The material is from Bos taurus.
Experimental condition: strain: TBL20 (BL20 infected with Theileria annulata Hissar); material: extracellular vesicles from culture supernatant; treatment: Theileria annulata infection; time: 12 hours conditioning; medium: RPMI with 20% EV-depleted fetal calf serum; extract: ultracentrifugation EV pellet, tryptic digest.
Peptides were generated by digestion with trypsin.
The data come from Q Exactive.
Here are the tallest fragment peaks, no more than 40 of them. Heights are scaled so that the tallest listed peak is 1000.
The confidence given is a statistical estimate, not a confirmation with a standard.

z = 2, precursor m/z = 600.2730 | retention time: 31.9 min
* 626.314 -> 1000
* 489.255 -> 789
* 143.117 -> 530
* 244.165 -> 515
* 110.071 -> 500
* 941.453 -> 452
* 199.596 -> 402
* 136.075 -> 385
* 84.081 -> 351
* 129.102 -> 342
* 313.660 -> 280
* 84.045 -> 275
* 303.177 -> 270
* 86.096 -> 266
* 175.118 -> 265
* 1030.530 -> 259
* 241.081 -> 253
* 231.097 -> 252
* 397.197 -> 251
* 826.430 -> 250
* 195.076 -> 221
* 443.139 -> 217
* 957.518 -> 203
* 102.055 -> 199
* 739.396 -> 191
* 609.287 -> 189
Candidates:
  EEDSIHWQR (confidence 99%)
Mods: none
Elemental formula: C51H74N16O18
Mass error: -4.4 ppm
Organism: Bos taurus
Observed mass: 1198.531 Da
Residues the ladder does not order: none
Fragment matches:
  175.118 y1
  303.177 y2
  489.255 y3
  626.314 y4
  313.660 y4²⁺
  739.396 y5
  826.430 y6
  941.453 y7
  609.287 y4-NH3
  241.081 b2-H2O
  443.139 b4-H2O
  102.055 a1
  231.097 a2
  84.045 E-H2O immonium
  86.096 L/I immonium
  110.071 H immonium